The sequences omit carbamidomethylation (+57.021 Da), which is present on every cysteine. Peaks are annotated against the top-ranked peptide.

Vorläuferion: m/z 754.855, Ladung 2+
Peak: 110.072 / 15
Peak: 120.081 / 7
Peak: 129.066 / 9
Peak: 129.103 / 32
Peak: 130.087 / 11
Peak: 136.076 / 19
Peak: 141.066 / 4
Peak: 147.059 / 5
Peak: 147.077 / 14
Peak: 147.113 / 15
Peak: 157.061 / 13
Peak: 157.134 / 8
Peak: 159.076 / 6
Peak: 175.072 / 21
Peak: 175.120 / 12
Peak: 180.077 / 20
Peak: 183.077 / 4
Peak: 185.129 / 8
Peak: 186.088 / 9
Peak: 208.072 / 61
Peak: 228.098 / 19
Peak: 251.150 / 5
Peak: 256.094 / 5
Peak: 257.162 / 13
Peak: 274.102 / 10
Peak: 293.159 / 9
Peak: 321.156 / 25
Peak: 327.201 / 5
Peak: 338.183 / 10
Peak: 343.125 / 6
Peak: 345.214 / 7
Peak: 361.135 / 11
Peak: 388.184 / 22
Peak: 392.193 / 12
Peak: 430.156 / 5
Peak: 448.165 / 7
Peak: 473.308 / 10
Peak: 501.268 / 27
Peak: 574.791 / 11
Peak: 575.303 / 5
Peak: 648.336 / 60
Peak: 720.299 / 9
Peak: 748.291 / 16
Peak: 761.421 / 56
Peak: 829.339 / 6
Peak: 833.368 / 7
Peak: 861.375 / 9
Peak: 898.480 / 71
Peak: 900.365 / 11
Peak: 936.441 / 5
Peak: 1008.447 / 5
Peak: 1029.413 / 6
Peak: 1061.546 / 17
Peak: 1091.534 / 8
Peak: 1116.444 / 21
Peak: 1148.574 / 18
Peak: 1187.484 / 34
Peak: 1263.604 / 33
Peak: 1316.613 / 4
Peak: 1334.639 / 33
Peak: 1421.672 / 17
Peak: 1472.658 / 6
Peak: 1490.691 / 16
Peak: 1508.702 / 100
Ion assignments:
- y(1) +K, 147.113
- y(4) +N(-17.03)GS, 388.184
- y(5) +I, 501.268
- y(6) +F, 648.336
- y(7) +L, 761.421
- y(8) +H, 898.480
- y(9) +Y, 1061.546
- y(10) +S, 1148.574
- y(10)++, 574.791
- y(11) +D, 1263.604
- y(12) +A, 1334.639
- y(13) +S, 1421.672
- b(2) +SS, 175.072
- b(4) +AD, 361.135
- b(5) +S, 448.165
- b(7) +YH, 748.291
- b(8) +L, 861.375
- b(9) +F, 1008.447
- y(1)-H2O, 129.103
- y(1)-NH3, 130.087
- b(2)-H2O, 157.061
- b(3)-H2O, 228.098
- b(4)-H2O, 343.125
- b(5)-H2O, 430.156
- a(2), 147.077
- a(7), 720.299
- parent, 1508.702
- internal SA-H2O, 141.066
- internal SA, 159.076
- internal HL, 251.150
- internal SAD-H2O, 256.094
- internal SAD, 274.102
- imm(H), 110.072
- imm(F), 120.081
- imm(Y), 136.076
Putative peptide: SSADSYHLFIN(-17.03)GSK
Confidence: 70%

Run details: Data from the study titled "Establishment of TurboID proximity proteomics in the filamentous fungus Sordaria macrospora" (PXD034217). The sample under study is from Sordaria macrospora. Sample conditions: material: mycelium; medium: Sordaria Westergaard's medium with 50 nM biotin and 40 mg/L arginine; time: 4 days growth; treatment: biotin boost 10 µM, 30 min; extract: biotin affinity purification (Strep-Tactin). The peptides come from proteins digested with trypsin. The peptides were measured on Q Exactive HF. Peaks come from MaxQuant's processed lists, in which most multiply charged fragments are given as 1+.